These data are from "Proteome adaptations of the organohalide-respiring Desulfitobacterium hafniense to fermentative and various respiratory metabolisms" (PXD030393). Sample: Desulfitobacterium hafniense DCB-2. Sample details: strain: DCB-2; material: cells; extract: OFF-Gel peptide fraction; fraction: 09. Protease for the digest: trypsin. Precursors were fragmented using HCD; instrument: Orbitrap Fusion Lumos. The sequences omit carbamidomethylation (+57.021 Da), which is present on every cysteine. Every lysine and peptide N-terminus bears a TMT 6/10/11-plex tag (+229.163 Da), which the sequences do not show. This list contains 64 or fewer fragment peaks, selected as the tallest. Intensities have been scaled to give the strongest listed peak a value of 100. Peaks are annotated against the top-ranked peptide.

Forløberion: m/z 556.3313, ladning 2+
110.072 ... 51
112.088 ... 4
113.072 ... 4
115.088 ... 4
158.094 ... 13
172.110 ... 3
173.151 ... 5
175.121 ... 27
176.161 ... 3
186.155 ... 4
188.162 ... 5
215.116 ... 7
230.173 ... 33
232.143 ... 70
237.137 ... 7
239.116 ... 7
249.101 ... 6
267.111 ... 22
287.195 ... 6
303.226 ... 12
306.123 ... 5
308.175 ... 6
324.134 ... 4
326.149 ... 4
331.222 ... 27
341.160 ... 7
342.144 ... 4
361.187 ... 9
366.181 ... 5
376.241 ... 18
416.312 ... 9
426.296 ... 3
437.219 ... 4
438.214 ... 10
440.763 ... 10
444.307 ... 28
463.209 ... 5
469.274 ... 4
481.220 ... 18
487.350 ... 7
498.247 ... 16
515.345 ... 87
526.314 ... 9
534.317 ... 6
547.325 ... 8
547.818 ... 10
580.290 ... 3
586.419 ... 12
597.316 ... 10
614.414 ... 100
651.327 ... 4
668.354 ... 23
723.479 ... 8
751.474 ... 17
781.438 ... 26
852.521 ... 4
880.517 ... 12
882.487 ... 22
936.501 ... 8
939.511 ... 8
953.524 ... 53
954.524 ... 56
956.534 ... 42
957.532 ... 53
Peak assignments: 175.12 (y(1) +R); 232.14 (y(2) +G); 361.19 (y(3) +E); 498.25 (y(4) +H); 597.32 (y(5) +V); 668.35 (y(6) +A); 781.44 (y(7) +I); 331.22 (b(1) +T); 444.31 (b(2) +I); 515.35 (b(3) +A); 614.41 (b(4) +V); 751.47 (b(5) +H); 376.24 (b(5)^2); 880.52 (b(6) +E); 440.76 (b(6)^2); 469.27 (b(7)^2 +G); 158.09 (y(1)-NH3); 215.12 (y(2)-NH3); 481.22 (y(4)-NH3); 580.29 (y(5)-NH3); 651.33 (y(6)-NH3); 426.30 (b(2)-H2O); 303.23 (a(1)); 416.31 (a(2)); 487.35 (a(3)); 586.42 (a(4)); 723.48 (a(5)); 852.52 (a(6)); 547.33 (prec-H2O^2); 547.82 (prec-NH3^2); 237.14 (VH internal); 239.12 (HE-CO internal); 249.10 (HE-H2O internal); 267.11 (HE internal); 306.12 (HEG-H2O internal); 308.18 (AVH internal); 324.13 (HEG internal); 366.18 (VHE internal); 437.22 (AVHE internal); 110.07 (imm(H)); 112.09 (imm(R-NH3)); 230.17 (cleaved tag)
Candidates, best first:
1) TIAVHEGR (0.99)
Modifications: only the fixed ones
Formula: C45[13C]4H83N14[15N]O14
Monoisotopic mass: 1110.6348 Da
Precursor mass error: +11.9 ppm
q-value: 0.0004
Source protein: Small ribosomal subunit protein uS19 (rpsS, B8G1X0)
Protein's organism: Desulfitobacterium hafniense
Measured neutral mass: 1110.648 Da
Specificity: one end was not made by the enzyme